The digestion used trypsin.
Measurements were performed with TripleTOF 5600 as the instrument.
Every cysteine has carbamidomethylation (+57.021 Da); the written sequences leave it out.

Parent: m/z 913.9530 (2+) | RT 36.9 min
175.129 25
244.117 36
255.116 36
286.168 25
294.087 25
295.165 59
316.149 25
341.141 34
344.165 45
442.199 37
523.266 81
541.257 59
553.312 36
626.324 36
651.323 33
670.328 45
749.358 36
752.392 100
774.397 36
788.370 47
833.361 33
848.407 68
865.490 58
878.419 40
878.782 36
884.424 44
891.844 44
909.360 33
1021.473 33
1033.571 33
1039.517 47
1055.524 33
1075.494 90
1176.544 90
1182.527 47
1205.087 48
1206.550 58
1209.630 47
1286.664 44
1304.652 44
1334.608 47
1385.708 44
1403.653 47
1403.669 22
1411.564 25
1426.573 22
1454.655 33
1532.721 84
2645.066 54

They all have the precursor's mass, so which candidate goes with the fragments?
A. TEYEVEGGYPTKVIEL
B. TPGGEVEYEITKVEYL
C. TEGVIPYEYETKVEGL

B fits best. b and y ions matched to peaks: 1 for A, 16 for B and 1 for C.

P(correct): 0.90
Close rivals: PTGGEVEYEITKVEYL, 0.10
Peak annotations for the first candidate:
295.165: y2
523.266: y4
752.392: y6
865.490: y7
1286.664: y10
1385.708: y11
442.199: b5
541.257: b6
670.328: b7
833.361: b8
1075.494: b10
1176.544: b11
1304.652: b12
1403.669: b13
1532.721: b14
848.407: b15^2+
749.358: y12-17^2+
341.141: internal PGGE